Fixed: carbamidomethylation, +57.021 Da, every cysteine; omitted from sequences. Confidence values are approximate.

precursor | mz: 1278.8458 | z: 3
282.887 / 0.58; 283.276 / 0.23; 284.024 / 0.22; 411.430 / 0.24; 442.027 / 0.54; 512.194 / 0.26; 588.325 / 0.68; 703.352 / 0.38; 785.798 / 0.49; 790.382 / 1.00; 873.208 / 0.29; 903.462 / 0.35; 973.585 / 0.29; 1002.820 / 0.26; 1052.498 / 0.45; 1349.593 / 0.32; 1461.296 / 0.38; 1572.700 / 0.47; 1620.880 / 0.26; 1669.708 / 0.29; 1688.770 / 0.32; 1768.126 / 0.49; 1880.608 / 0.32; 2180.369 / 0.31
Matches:
#1 TVTLQHEGGEGEEGEDIEDDDDDDDDTLSDWNLR: low, 60%
Observed mass: 3833.516 Da
Explained peaks:
282.887 / 0.58 = ?; 283.276 / 0.23 = ?; 284.024 / 0.22 = ?; 411.430 / 0.24 = ?; 442.027 / 0.54 = ?; 512.194 / 0.26 = ?; 588.325 / 0.68 = y4; 703.352 / 0.38 = y5; 785.798 / 0.49 = ?; 790.382 / 1.00 = y6; 873.208 / 0.29 = ?; 903.462 / 0.35 = y7; 973.585 / 0.29 = ?; 1002.820 / 0.26 = ?; 1052.498 / 0.45 = b10; 1349.593 / 0.32 = y11; 1461.296 / 0.38 = ?; 1572.700 / 0.47 = ?; 1620.880 / 0.26 = ?; 1669.708 / 0.29 = ?; 1688.770 / 0.32 = ?; 1768.126 / 0.49 = ?; 1880.608 / 0.32 = ?; 2180.369 / 0.31 = ?

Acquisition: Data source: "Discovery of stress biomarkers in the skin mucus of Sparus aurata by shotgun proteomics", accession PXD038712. Sample from Sparus aurata. Recorded for this sample: material: skin mucus; treatment: hypoxia. The digesting enzyme was trypsin. The experiment used Q Exactive as its mass spectrometer.